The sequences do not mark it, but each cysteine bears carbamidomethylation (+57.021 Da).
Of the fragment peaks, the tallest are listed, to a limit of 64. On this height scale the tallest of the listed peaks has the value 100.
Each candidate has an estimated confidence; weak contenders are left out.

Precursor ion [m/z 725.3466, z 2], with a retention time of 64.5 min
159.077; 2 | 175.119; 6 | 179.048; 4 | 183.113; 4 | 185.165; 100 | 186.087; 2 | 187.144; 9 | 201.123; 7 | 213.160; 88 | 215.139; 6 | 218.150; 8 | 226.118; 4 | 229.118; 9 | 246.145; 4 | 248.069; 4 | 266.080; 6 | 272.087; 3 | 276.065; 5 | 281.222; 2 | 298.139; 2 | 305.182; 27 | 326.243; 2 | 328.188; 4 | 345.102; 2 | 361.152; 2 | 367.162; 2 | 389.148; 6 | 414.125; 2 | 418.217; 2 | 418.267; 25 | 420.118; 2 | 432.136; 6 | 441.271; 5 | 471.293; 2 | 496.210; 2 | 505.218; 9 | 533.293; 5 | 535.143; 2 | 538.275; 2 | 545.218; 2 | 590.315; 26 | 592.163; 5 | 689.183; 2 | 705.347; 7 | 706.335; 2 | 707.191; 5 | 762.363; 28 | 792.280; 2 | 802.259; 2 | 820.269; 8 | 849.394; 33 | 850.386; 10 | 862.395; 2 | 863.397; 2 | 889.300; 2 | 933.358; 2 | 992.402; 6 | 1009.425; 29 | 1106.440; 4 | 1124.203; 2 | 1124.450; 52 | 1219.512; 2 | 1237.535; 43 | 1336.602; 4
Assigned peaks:
| m/z | ion |
|---|---|
| 218.150 | y2 |
| 305.182 | y3 |
| 418.267 | y4 |
| 533.293 | y5 |
| 590.315 | y6 |
| 705.347 | y7 |
| 762.363 | y8 |
| 849.394 | y9 |
| 1009.425 | y10 |
| 505.218 | y10²⁺ |
| 1124.450 | y11 |
| 1237.535 | y12 |
| 1336.602 | y13 |
| 213.160 | b2 |
| 326.243 | b3 |
| 441.271 | b4 |
| 201.123 | y2-NH3 |
| 992.402 | y10-NH3 |
| 496.210 | y10-H2O²⁺ |
| 1106.440 | y11-H2O |
| 185.165 | a2 |
| 159.077 | internal-SA |
| 229.118 | internal-ID |
| 248.069 | internal-CS |
| 276.065 | internal-DC |
| 328.188 | internal-VID |
| 345.102 | internal-GDGD |
| 389.148 | internal-IDC |
| 420.118 | internal-DCSG |
First choice: IVIDCSGDGDISAK
Probability: 99%
Could also be: none
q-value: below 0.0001
Observed mass: 1448.679 Da

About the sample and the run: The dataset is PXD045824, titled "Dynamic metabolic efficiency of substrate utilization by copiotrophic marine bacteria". Species in the dataset: Alteromonas macleodii and Ruegeria pomeroyi DSS-3. The sample: strain: DSS-3; material: cells; medium: acetate. Protease used: trypsin. The experiment used Orbitrap Fusion as its mass spectrometer.